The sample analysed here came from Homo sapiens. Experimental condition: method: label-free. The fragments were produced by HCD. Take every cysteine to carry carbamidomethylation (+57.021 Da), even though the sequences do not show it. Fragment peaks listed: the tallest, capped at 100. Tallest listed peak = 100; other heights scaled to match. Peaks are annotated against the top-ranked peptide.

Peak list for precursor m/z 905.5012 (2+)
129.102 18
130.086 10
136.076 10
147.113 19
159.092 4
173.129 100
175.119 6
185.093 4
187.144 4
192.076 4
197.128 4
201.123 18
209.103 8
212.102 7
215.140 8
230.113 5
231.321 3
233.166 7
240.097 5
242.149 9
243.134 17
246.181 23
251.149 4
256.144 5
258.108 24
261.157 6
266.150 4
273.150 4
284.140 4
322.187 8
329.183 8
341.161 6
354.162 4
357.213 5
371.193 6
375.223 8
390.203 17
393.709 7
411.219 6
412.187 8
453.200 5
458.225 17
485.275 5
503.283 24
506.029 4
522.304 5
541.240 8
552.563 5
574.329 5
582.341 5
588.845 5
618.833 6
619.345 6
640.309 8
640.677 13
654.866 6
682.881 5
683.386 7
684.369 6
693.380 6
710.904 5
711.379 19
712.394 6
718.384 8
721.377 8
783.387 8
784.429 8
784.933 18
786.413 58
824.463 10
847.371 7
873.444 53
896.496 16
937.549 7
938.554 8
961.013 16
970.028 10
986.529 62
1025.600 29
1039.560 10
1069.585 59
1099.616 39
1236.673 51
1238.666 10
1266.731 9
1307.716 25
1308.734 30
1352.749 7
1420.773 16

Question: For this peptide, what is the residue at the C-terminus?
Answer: Residue: lysine (K).

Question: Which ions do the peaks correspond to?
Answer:
m/z 147.11: y1 +K
m/z 246.18: y2 +V
m/z 375.22: y3 +E
m/z 786.41: y7
m/z 873.44: y8 +S
m/z 986.53: y9 +L
m/z 1099.62: y10 +I
m/z 1236.67: y11 +H
m/z 618.83: y11²⁺
m/z 1420.77: y13 +LA
m/z 710.90: y13²⁺
m/z 784.43: y14²⁺ +F
m/z 243.13: b2 +EL
m/z 390.20: b3 +F
m/z 503.28: b4 +L
m/z 574.33: b5 +A
m/z 711.38: b6 +H
m/z 824.46: b7 +I
m/z 937.55: b8 +L
m/z 1307.72: b11 +SPW
m/z 682.88: b12²⁺ +G
m/z 718.38: b13²⁺ +A
m/z 129.10: y1-H2O
m/z 130.09: y1-NH3
m/z 357.21: y3-H2O
m/z 485.28: b4-H2O
m/z 693.38: b6-H2O
m/z 215.14: a2
m/z 683.39: a6
m/z 896.50: p-H2O²⁺
m/z 173.13: int. LS-CO
m/z 185.09: int. SP
m/z 201.12: int. LS
m/z 209.10: int. AH
m/z 233.17: int. LF-CO
m/z 240.10: int. GAE-H2O
m/z 251.15: int. HI
m/z 256.14: int. PW-CO
m/z 258.11: int. GAE
m/z 261.16: int. LF
m/z 284.14: int. PW
m/z 322.19: int. LAH
m/z 341.16: int. PWG
m/z 541.24: int. PWGAE
m/z 640.31: int. PWGAEV
m/z 159.09: W immonium
m/z 938.55: b8 isotope

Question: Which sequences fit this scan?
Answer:
* ELFLAHILSPWGAEVK - confident

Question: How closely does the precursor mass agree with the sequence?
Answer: By calculation the m/z is 905.4985, which means an error of +2.9 ppm.

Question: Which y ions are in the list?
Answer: y1, y2, y3, y7, y8, y9, y10, y11, y13 and y14.

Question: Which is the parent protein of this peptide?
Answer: Poly [ADP-ribose] polymerase 1 (PARP1, P09874), residues 471 to 486.

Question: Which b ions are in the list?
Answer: b2, b3, b4, b5, b6, b7, b8, b11, b12 and b13.